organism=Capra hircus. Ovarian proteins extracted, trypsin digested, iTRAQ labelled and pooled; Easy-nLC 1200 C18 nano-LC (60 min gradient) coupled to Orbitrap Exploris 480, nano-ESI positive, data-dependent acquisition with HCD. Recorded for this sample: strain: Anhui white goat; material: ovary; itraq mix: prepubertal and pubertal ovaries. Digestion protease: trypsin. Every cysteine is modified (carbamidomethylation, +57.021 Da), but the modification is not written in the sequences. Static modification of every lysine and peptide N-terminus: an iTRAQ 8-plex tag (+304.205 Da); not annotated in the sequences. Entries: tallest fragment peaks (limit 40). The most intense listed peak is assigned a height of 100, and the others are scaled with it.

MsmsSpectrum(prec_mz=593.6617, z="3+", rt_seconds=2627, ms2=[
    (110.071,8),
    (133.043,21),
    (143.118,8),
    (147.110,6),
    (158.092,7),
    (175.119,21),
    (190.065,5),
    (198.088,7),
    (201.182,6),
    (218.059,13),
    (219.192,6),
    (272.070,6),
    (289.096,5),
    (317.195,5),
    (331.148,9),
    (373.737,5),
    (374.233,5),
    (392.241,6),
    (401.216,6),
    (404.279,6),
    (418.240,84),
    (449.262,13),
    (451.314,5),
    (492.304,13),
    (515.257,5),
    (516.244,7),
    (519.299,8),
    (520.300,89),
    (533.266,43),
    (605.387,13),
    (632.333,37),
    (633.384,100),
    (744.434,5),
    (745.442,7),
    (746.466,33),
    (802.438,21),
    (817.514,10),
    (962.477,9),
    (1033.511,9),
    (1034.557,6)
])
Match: SGALLACGIVN[Deamidated]SGVR (high, 99%)
Modifications: deamidation on N11
Theoretical neutral mass: 1777.9663 Da
Mass error: -1.7 ppm
Explained intensity: 85%
Bonds covered: 12 of 14
Precursor neutral mass: 1777.963 Da
Order not fixed by the main ion series: S12-V14
Explained peaks: 175.119 -> y1 | 418.240 -> y4 | 533.266 -> y5 | 632.333 -> y6 | 802.438 -> y8 | 962.477 -> y9 | 1033.511 -> y10 | 392.241 -> b1 | 449.262 -> b2 | 520.300 -> b3 | 633.384 -> b4 | 746.466 -> b5 | 817.514 -> b6 | 1034.557 -> b8 | 158.092 -> y1-NH3 | 401.216 -> y4-NH3 | 515.257 -> y5-H2O | 516.244 -> y5-NH3 | 492.304 -> a3 | 605.387 -> a4 | 190.065 -> internal CG-CO | 218.059 -> internal CG | 289.096 -> internal ACG | 133.043 -> imm(C(cam))